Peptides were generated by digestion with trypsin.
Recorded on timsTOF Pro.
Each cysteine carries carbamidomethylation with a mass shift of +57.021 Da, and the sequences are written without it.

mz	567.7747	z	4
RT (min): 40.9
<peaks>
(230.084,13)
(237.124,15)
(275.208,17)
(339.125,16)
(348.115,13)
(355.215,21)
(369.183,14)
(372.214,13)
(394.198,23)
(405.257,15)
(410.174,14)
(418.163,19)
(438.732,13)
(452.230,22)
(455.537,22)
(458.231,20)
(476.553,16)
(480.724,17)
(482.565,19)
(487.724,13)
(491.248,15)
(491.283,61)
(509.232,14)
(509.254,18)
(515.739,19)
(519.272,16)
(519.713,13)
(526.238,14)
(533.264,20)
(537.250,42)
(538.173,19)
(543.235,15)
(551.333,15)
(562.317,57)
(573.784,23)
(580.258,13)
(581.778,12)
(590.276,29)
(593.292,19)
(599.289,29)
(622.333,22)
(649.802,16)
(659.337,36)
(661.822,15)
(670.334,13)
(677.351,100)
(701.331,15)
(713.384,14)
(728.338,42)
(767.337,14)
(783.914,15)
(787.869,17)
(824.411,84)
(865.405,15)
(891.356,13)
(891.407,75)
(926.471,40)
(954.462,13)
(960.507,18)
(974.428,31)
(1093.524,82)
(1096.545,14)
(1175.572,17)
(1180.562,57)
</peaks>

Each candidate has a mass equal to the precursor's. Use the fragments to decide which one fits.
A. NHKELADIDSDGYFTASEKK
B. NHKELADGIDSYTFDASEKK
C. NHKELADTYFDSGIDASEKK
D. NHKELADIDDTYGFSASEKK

Chosen: B (NHKELADGIDSYTFDASEKK).

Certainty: 99%
Interpreted peaks:
- 275.208: y(2)
- 394.198: b(11)³⁺
- 491.283: y(4)
- 509.254: b(4)
- 562.317: y(5)
- 581.778: b(11)-H2O²⁺
- 622.333: b(5)
- 659.337: y(6)-H2O
- 677.351: y(6)
- 787.869: b(14)-NH3²⁺
- 824.411: y(7)
- 865.405: b(8)
- 960.507: b(9)-H2O
- 1093.524: b(10)
- 1175.572: y(10)
- 1180.562: b(11)